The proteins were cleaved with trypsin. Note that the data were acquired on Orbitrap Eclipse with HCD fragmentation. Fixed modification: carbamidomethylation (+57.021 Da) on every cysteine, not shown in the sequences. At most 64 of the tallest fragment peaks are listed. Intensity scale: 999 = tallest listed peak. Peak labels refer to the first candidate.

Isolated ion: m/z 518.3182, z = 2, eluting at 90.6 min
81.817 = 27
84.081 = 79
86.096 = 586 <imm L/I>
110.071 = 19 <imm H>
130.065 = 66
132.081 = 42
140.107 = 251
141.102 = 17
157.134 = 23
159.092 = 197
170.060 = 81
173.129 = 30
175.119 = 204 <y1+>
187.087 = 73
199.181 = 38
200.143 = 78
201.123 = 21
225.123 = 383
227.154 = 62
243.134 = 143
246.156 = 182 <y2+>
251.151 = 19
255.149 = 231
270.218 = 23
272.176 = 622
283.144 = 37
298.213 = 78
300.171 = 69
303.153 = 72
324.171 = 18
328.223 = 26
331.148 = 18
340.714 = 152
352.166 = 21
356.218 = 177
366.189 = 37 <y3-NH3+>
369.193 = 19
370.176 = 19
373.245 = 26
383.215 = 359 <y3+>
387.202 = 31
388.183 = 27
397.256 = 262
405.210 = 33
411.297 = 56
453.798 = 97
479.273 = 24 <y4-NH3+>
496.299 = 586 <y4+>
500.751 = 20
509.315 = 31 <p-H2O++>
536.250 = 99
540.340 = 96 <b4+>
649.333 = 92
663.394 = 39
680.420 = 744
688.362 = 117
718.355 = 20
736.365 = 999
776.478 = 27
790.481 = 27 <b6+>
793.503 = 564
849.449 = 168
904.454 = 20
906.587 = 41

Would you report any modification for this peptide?
None to report.

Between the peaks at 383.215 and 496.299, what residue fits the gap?
The interval measures 113.084 and matches leucine or isoleucine (L/I), residue mass 113.084.

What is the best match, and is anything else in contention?
  RNIRLHAR, almost certain, 98%
Likely interfering peptide: WISIMTER [z=2] - b2+ (300.171), b3+ (387.202), y3+ (405.210), y4+ (536.250), y5+ (649.333), y6+ (736.365), y7+ (849.449)